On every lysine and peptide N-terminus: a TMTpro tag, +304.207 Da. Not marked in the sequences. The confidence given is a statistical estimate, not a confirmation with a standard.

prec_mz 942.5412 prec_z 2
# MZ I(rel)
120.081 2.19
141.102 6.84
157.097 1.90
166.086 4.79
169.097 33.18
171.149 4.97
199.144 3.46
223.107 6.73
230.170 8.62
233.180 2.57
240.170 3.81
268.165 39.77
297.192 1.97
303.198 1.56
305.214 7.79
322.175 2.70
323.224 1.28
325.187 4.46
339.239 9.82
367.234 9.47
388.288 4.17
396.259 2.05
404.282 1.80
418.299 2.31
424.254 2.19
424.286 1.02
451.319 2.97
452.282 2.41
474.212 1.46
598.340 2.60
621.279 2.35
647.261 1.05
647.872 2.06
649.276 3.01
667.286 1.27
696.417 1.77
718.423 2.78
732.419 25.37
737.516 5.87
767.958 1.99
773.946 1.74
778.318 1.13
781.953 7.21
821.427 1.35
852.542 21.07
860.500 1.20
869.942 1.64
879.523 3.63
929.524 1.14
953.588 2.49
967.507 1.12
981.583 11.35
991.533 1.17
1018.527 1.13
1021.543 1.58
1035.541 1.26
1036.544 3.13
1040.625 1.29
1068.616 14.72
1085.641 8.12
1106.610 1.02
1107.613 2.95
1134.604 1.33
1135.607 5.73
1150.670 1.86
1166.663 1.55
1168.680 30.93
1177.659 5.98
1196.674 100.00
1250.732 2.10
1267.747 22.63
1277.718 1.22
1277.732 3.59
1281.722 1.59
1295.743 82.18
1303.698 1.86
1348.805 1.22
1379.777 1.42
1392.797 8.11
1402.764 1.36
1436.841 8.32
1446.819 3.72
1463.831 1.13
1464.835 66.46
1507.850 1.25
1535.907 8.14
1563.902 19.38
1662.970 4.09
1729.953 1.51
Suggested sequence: KDESQVPAVVGF
Estimated probability: 99%
Could also be: -
Molecular formula: C73[13C]14H140N16[15N]4O25 | Calculated monoisotopic mass: 1883.0650 Da | Precursor mass error: +1.5 ppm | Share of listed intensity explained: 66% | Cleavages seen: 11 of 11 | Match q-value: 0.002 | Protein: Nidogen-1 (Nid1, P10493) | Protein positions: 210-221 | Species: Mus musculus | Observed mass: 1883.068 Da | Cleavage: one end was not made by the enzyme | Residues whose order the peaks leave open: none
Peak labels: 120.081 is imm. F; 141.102 is int. PA-CO; 157.097 is int. VG; 166.086 is y1; 169.097 is int. PA; 171.149 is int. VV-CO; 199.144 is int. VV; 223.107 is y2; 268.165 is int. VPA; 305.214 is intact tag; 322.175 is y3; 325.187 is int. QVP; 367.234 is int. VPAV; 424.254 is int. PAVVG; 732.419 is b8++; 737.516 is b1; 781.953 is b9++; 852.542 is b2; 953.588 is a3; 981.583 is b3; 1040.625 is a4; 1068.616 is b4; 1168.680 is a5; 1196.674 is b5; 1267.747 is a6; 1277.732 is b6-H2O; 1295.743 is b6; 1392.797 is b7; 1463.831 is b8

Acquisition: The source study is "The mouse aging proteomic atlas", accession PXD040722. The sample material stems from Mus musculus. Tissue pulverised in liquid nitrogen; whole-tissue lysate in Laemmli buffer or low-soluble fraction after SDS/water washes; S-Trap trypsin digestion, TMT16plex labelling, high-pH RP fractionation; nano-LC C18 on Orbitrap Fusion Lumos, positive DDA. The sample: strain: C57BL/6J; genotype: wild type; mixed in run: ages 6, 15, 24 and 30 months. Proteolysis: trypsin. Instrument of acquisition: Orbitrap Fusion Lumos.